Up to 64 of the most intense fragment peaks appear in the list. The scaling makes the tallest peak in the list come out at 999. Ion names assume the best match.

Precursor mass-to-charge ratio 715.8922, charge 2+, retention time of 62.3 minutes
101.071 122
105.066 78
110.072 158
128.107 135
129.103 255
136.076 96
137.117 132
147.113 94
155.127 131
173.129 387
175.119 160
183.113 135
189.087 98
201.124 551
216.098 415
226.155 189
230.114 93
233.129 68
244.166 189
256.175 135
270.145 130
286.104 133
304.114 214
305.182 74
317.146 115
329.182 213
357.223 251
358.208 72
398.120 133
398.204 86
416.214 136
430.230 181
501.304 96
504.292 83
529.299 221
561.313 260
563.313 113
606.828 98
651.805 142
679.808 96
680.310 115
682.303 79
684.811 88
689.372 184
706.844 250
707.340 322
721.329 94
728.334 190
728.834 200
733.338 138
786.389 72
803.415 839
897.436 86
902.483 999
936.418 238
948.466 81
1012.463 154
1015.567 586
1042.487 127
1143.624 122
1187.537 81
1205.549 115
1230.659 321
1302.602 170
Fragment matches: y1 (155.127), y2 (256.175), y3 (357.223), y4 (504.292), y5 (561.313), y6 (689.372), y7 (803.415), y8 (902.483), y9 (1015.567), y10 (1143.624), y11 (1230.659), b2 (201.124), b4 (416.214), b5 (529.299), y1-H2O (137.117), y7-NH3 (786.389), y10-H2O 2+ (563.313), y11-H2O 2+ (606.828), b2-H2O (183.113), b3-H2O (270.145), b4-H2O (398.204), a2 (173.129), a5 (501.304), int(TS) (189.087), int(SQ) (216.098), int(TSQ) (317.146), int(SQL) (329.182), int(TSQL) (430.230), imm(Q) (101.071)
Call: VTSQLVNQGFTTK[Label:13C(6)15N(2)]
Certainty: 99%
Precursor error: +2.9 ppm
Matched intensity: 60%
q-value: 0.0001
Species: Drosophila melanogaster
Order not shown by the fragments: V1-T2

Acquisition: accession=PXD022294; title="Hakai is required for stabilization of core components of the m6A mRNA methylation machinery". This sample is of Drosophila melanogaster origin. Experimental condition: strain: S2R+; material: cells; silac mix: Hakai knockdown (heavy) vs lacZ control knockdown (light), forward. The protease used was trypsin. Measured on Q Exactive Plus (HCD).